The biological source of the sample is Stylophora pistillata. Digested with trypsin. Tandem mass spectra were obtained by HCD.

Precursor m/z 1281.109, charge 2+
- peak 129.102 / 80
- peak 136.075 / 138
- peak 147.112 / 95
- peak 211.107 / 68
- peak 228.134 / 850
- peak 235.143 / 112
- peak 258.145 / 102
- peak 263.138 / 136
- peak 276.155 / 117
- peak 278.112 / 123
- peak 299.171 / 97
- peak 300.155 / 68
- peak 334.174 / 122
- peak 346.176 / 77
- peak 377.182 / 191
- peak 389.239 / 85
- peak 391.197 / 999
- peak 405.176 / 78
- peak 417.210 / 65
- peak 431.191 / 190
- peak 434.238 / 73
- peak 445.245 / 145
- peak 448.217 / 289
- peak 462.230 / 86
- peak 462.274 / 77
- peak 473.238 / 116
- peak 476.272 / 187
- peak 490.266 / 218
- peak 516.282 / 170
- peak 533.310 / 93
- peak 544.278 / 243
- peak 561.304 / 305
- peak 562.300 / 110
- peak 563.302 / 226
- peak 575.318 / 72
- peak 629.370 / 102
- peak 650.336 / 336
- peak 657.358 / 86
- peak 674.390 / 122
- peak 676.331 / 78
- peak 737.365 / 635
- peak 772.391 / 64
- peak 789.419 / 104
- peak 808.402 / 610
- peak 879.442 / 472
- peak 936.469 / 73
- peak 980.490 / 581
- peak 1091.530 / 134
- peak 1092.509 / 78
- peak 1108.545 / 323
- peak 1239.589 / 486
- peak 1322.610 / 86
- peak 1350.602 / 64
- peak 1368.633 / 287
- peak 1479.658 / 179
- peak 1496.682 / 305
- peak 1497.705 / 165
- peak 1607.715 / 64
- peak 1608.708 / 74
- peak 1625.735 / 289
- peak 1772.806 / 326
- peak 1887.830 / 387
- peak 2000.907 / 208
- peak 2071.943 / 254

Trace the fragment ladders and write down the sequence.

The neutral mass is 2560.203 Da for the 2+ precursor at m/z 1281.109.

The y series is read from the C-terminus and starts from water plus a proton (19.018):
y1 147.112: +128.094 = K
y2 276.155: +129.043 = E
y3 389.239: +113.084 = L/I
y4 476.272: +87.033 = S
y5 563.302: +87.030 = S
y6 650.336: +87.034 = S
y7 737.365: +87.029 = S
y8 808.402: +71.037 = A
y9 879.442: +71.040 = A
y10 980.490: +101.048 = T
y11 1108.545: +128.055 = Q
y12 1239.589: +131.044 = M
y13 1368.633: +129.044 = E
y14 1496.682: +128.049 = Q
y15 1625.735: +129.053 = E
y16 1772.806: +147.071 = F
y17 1887.830: +115.024 = D
y18 2000.907: +113.077 = L/I
y19 2071.943: +71.036 = A
Delta (MH+ - last y): 489.27 = an open gap

b-ion ladder, read starting at the N-terminus, from a single proton (1.007):
b2 228.134: +227.127 = tentatively A + R, or L/I + N, or Q + V, order unknown
b3 391.197: +163.063 = Y
b4 490.266: +99.069 = V
b5 561.304: +71.038 = A
b6 674.390: +113.086 = L/I
b7 789.419: +115.029 = D
b8 936.469: +147.050 = F
b? 1322.610: +386.141 = an open gap

From these steps alone: {227.127}YVALDFEQEMQTAASSSSLEK. Any L could be I.

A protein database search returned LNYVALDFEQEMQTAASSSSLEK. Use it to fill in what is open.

LN weighs 227.127, for the gap of 227.127.
Calculated mass 2560.200 Da; observed 2560.203 Da.

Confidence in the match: near certain, 99%
Peak labels:
129.10: y1-H2O
136.08: Y immonium
147.11: y1
211.11: b2-NH3
228.13: b2
235.14: int YV-CO
258.15: y2-H2O
263.14: int YV
276.16: y2
278.11: int NY
300.16: int ALD
334.17: int YVA
377.18: int NYV
389.24: y3
391.20: b3
405.18: int FEQ
448.22: int NYVA
462.27: a4
473.24: b4-NH3
476.27: y4
490.27: b4
533.31: a5
544.28: b5-NH3
561.30: b5
563.30: y5
650.34: y6
657.36: b6-NH3
674.39: b6
737.37: y7
772.39: b7-NH3
789.42: b7
808.40: y8
879.44: y9
936.47: b8
980.49: y10
1091.53: y11-NH3
1108.55: y11
1239.59: y12
1322.61: b11
1350.60: y13-H2O
1368.63: y13
1479.66: y14-NH3
1496.68: y14
1607.72: y15-H2O
1608.71: y15-NH3
1625.74: y15
1772.81: y16
1887.83: y17
2000.91: y18
2071.94: y19